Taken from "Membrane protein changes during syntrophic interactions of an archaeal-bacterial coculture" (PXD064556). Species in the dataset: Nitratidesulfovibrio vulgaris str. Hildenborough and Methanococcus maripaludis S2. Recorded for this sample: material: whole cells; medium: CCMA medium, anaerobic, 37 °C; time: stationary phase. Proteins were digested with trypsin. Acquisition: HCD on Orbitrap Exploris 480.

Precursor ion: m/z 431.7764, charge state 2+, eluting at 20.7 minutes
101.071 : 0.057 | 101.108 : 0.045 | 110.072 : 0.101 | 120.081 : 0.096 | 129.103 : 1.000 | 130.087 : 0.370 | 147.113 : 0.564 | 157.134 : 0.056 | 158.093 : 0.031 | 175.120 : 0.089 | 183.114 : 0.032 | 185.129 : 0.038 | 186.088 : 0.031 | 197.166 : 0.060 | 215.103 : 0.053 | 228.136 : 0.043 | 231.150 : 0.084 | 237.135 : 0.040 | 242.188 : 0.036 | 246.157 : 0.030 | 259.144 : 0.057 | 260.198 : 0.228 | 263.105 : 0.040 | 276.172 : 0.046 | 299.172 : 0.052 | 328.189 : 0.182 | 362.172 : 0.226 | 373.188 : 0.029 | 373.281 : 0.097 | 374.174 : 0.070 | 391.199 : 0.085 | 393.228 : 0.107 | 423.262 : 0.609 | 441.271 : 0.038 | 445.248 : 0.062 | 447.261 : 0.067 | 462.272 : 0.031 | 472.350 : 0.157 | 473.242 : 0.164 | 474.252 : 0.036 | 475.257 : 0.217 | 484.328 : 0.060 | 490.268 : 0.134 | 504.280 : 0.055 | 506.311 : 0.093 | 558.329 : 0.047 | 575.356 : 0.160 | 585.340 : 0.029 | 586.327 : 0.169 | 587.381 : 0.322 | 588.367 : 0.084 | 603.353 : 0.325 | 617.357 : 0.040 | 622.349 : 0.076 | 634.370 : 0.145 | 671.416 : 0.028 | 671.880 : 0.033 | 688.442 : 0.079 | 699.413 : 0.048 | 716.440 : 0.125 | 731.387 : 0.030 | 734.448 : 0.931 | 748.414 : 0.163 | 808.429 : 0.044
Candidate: KFDVLIK
Confidence: very high
Molecular formula: C42H71N9O10
Monoisotopic mass: 861.5324 Da
Precursor error: +6.8 ppm
Share of listed intensity explained: 78%
Bond coverage: 6 of 6
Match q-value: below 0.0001
From protein: TPR domain protein (DVU_1578, Q72BQ6)
Position in protein: 59-65
Protein's organism: Nitratidesulfovibrio vulgaris
Matched peaks:
a_1	101.11
immonium F	120.08
y_1-H2O	129.10
y_1-NH3	130.09
y_1	147.11
DV internal	215.10
y_2-H2O	242.19
b_2-NH3	259.14
y_2	260.20
FD internal	263.11
b_2	276.17
DVL internal	328.19
FDV internal	362.17
b_3-H2O	373.19
y_3	373.28
b_3-NH3	374.17
b_3	391.20
precursor-NH3²⁺	423.26
DVLI internal	441.27
a_4	462.27
y_4	472.35
b_4-NH3	473.24
FDVL internal	475.26
b_4	490.27
a_5	575.36
b_5-H2O	585.34
b_5-NH3	586.33
y_5	587.38
b_5	603.35
a_6	688.44
b_6-NH3	699.41
b_6	716.44
y_6	734.45